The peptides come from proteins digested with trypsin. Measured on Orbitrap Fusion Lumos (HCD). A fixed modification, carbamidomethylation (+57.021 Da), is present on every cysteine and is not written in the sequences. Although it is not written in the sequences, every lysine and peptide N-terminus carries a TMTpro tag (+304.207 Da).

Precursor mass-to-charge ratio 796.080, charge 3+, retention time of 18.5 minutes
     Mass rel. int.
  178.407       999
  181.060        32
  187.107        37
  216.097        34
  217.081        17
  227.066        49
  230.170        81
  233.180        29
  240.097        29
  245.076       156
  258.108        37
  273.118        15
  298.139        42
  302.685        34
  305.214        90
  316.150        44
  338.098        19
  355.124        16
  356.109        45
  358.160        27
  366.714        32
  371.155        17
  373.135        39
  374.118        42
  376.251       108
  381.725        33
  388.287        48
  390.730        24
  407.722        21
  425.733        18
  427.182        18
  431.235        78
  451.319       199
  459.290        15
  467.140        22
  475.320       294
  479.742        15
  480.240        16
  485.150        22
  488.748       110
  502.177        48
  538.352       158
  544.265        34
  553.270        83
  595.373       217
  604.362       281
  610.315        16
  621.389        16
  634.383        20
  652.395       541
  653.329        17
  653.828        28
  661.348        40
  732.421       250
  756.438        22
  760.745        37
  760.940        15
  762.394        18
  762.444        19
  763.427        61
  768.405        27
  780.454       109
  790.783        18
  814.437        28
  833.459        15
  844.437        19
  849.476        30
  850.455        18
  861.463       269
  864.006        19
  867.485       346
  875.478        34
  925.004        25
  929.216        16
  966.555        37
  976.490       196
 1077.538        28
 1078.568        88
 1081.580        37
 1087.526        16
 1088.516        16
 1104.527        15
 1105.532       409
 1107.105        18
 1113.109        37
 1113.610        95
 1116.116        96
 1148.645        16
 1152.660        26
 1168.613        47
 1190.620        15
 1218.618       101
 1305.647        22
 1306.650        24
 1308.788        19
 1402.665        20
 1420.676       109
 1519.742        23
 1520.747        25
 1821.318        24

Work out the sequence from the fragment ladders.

Neutral precursor mass: 2385.218 Da, from m/z 796.080 at charge 3+.

y ions: C-terminus first, starting mass water plus a proton (19.018):
y1 451.319: +432.301 = K(+304.21)
y2 538.352: +87.033 = S
y3 595.373: +57.021 = G
y4 652.395: +57.022 = G
y5 780.454: +128.059 = Q
y6 867.485: +87.031 = S
y7 966.555: +99.070 = V
y8 1081.580: +115.025 = D
y9 1168.613: +87.033 = S
Delta (MH+ - last y): 1217.61 = a gap, left open

b ladder from the N-terminus, baseline proton = 1.007:
b1 376.251: +375.244 = A with the terminal +304.21
b2 475.320: +99.069 = V
b3 604.362: +129.042 = E
b4 732.421: +128.059 = Q
b5 861.463: +129.042 = E
b6 976.490: +115.027 = D
b7 1105.532: +129.042 = E
b8 1218.618: +113.086 = L/I
b9 1305.647: +87.029 = S
b10 1420.676: +115.029 = D
b11 1519.742: +99.066 = V

With a calculated mass of 2385.216 Da, AVEQEDELSDVSQGGSK is the matched peptide. The ladders do not distinguish L from I.

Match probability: 0.99
What each peak is:
187.107 internal VS
216.097 internal SQ
217.081 internal ED-CO
227.066 internal ED-H2O
240.097 internal EQ-H2O
245.076 internal ED
258.108 internal EQ
273.118 internal SQG
298.139 internal LSD-H2O
305.214 cleaved tag
316.150 internal LSD
355.124 internal QED-H2O
356.109 internal EDE-H2O
358.160 internal DEL
373.135 internal QED
374.118 internal EDE
376.251 b1
381.725 y5-H2O^2
390.730 y5^2
425.733 y6-NH3^2
451.319 y1
475.320 b2
502.177 internal EQED
538.352 y2
595.373 y3
604.362 b3
634.383 y4-H2O
652.395 y4
732.421 b4
762.444 y5-H2O
763.427 y5-NH3
780.454 y5
844.437 b5-NH3
849.476 y6-H2O
850.455 y6-NH3
861.463 b5
867.485 y6
966.555 y7
976.490 b6
1077.538 a7
1081.580 y8
1087.526 b7-H2O
1088.516 b7-NH3
1105.532 b7
1168.613 y9
1190.620 a8
1218.618 b8
1305.647 b9
1306.650 b9 M+1
1402.665 b10-H2O
1420.676 b10
1519.742 b11
1520.747 b11 M+1